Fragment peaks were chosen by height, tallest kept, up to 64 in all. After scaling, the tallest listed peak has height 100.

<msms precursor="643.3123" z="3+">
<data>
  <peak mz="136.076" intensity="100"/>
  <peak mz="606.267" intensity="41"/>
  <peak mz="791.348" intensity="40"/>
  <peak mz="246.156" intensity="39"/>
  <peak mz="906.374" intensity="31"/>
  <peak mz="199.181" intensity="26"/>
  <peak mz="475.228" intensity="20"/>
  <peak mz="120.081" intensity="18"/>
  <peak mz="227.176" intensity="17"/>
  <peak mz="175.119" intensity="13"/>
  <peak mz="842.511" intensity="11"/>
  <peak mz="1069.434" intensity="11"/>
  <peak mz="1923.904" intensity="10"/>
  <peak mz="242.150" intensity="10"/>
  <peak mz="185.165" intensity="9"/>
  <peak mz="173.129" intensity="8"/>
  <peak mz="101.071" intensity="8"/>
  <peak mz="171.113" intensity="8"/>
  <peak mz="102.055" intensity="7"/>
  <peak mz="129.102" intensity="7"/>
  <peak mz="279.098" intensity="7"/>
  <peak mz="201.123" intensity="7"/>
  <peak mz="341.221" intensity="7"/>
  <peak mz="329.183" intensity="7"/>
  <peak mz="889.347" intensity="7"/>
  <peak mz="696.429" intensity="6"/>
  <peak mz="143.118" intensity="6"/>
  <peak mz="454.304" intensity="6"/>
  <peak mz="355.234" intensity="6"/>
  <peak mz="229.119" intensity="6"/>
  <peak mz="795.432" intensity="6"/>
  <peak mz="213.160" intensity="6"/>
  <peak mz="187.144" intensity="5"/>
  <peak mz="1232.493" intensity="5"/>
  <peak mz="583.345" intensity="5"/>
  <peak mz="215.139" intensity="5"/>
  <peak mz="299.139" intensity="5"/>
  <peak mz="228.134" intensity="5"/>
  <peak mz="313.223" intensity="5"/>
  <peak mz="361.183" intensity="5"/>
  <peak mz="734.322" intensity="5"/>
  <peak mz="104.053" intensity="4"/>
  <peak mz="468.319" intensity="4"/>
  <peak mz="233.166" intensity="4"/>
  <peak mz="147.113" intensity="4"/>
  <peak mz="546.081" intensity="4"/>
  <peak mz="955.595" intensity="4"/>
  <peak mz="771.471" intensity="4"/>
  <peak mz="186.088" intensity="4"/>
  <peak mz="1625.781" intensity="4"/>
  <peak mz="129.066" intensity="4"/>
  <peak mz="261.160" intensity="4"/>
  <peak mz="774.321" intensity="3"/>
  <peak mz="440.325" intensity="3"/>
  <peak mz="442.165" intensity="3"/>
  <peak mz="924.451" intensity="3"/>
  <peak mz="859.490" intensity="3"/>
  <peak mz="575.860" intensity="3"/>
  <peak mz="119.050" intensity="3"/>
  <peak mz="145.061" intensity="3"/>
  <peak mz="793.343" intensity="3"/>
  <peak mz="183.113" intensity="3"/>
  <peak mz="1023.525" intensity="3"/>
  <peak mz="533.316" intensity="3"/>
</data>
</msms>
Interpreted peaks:
175.119,y1 +R
246.156,y2 +A
361.183,y3 +D
475.228,y4 +N
606.267,y5 +M
734.322,y6 +Q
791.348,y7 +G
906.374,y8 +D
1069.434,y9 +Y
1232.493,y10 +Y
227.176,b2 +IL
468.319,b5 +LGA
696.429,b7 +VE
859.490,b8 +Y
774.321,y7-NH3
889.347,y8-NH3
199.181,a2
440.325,a5
129.066,internal GA
143.118,internal LG-CO
171.113,internal LG
186.088,internal GQ
201.123,internal VE-CO
228.134,internal GAV
229.119,internal VE
242.150,internal LGA
279.098,internal YD
341.221,internal LGAV
355.234,internal LLGA
101.071,imm. Q
102.055,imm. E
104.053,imm. M
136.076,imm. Y
Peptide call: ILLGAVEYYDGQMNDAR
Match probability: 0.99
Mods: none
Elemental formula: C84H130N22O28S
Calculated monoisotopic mass: 1926.9146 Da
Mass error: +0.3 ppm
Share of listed intensity explained: 73%
Bond coverage: 12 of 16
Precursor neutral mass: 1926.915 Da
Residues the ladder does not order: L3-A5, V6-E7

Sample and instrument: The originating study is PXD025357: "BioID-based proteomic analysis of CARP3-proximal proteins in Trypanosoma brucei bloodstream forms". organism=Trypanosoma brucei. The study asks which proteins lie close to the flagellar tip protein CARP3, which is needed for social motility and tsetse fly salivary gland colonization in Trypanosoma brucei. Peptides were generated by digestion with trypsin. Mass spectrometer used: Q Exactive. Fragments with a clear isotope pattern were recalculated as singly charged ions.